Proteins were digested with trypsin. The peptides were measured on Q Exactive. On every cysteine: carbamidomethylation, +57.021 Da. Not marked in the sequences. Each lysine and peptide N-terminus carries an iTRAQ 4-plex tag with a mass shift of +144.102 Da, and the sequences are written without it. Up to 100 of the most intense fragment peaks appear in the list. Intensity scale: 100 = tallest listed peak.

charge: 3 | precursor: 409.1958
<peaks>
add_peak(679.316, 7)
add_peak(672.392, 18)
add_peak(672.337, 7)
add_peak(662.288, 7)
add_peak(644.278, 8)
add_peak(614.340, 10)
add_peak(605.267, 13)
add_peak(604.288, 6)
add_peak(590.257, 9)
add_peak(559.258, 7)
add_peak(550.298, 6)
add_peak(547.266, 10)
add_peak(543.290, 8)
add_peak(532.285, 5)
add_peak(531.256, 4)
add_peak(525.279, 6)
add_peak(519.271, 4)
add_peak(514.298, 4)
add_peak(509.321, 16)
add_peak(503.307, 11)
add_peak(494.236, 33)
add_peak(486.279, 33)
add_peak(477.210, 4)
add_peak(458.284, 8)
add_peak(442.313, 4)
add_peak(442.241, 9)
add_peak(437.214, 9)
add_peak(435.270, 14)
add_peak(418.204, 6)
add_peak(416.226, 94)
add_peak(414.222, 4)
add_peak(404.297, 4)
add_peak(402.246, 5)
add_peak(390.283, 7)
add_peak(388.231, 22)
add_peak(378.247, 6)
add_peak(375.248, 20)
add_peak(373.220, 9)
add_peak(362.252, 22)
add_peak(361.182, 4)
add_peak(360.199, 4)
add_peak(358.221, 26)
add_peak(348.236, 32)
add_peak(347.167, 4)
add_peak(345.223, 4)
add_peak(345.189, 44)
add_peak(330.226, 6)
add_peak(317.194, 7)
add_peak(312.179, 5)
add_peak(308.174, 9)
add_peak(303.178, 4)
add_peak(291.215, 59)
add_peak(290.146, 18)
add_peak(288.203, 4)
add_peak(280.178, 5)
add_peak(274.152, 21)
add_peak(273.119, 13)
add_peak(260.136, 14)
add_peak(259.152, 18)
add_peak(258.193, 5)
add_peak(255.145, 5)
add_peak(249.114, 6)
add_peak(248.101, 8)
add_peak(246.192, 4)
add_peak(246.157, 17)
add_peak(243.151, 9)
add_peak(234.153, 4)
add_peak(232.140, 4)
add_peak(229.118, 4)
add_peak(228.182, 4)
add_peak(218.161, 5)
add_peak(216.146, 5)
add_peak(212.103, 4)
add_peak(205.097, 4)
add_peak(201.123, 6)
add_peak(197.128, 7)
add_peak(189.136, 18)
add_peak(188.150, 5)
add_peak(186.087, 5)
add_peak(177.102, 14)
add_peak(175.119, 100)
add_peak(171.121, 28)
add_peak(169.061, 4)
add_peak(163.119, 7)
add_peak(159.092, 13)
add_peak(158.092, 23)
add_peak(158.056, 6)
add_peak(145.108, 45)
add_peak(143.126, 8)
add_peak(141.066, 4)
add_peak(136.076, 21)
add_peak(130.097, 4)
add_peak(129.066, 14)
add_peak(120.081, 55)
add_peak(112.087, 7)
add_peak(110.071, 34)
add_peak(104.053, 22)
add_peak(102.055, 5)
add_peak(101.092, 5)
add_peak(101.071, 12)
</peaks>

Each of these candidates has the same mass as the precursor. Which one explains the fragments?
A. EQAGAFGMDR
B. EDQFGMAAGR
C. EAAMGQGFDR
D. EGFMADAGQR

C
Looking at matched b and y ions, we get 3 for A, 4 for B, 10 for C and 4 for D.

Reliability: firm, 99%
Ion assignments:
175.12  y1
290.15  y2
437.21  y3
494.24  y4
679.32  y6
274.15  b1
345.19  b2
416.23  b3
547.27  b4
604.29  b5
158.09  y1-NH3
273.12  y2-NH3
477.21  y4-NH3
605.27  y5-NH3
662.29  y6-NH3
246.16  a1
317.19  a2
388.23  a3
519.27  a4
101.07  immonium Q
102.06  immonium E
104.05  immonium M
112.09  immonium R-NH3
120.08  immonium F
145.11  intact tag